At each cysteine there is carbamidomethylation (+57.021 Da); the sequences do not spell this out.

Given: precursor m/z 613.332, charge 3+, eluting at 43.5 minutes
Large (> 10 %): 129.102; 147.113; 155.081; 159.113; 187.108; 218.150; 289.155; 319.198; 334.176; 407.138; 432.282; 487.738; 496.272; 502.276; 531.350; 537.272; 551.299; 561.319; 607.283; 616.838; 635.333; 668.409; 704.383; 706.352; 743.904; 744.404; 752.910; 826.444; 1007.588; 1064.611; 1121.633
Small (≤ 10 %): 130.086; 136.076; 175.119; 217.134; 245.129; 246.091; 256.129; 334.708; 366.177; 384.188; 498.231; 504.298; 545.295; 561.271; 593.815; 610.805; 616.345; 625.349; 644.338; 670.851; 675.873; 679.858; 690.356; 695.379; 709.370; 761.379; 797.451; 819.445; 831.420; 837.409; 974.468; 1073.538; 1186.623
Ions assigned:
- 147.113: y1 +K
- 218.150: y2 +A
- 319.198: y3 +T
- 432.282: y4 +I
- 531.350: y5 +V
- 668.409: y6 +H
- 334.708: y6++
- 797.451: y7 +E
- 1007.588: y9 +PL
- 504.298: y9++
- 1064.611: y10 +G
- 1121.633: y11 +G
- 561.319: y11++
- 625.349: y12++ +Q
- 675.873: y13++ +T
- 704.383: y14++ +G
- 752.910: y15++ +P
- 502.276: y15+++
- 826.444: y16++ +F
- 551.299: y16+++
- 187.108: b2 +SV
- 334.176: b3 +F
- 129.102: y1-H2O
- 130.086: y1-NH3
- 616.345: y12-H2O++
- 616.838: y12-NH3++
- 695.379: y14-H2O++
- 743.904: y15-H2O++
- 159.113: a2
- 155.081: int(PG)
- 217.134: int(FP-CO)
- 245.129: int(FP)
- 256.129: int(PGT)
- 366.177: int(EHV)
- 384.188: int(PGTQ)
- 498.231: int(PGTQGG)
- 744.404: y15-H2O++ isotope
Putative peptide: SVFPGTQGGPLEHVITAK 0.99
Modifications: none; Elemental formula: C83H132N22O25; Theoretical neutral mass: 1836.9734 Da; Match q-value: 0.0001; Protein match: Serine hydroxymethyltransferase (glyA, P77962); Protein positions: 255-272; Species: Synechocystis sp.; Neutral mass: 1836.974 Da

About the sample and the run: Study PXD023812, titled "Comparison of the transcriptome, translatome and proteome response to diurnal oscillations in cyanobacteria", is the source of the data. Material from Synechocystis sp. PCC 6803 substr. GT-I was analysed. Recorded for this sample: strain: PCC 6803 substrain GT-I; material: cells; medium: BG-11; setting: turbidostat photobioreactor, artificial day-night light regime, 7% CO2. Digested with trypsin. Which instrument and fragmentation? Q Exactive HF and HCD.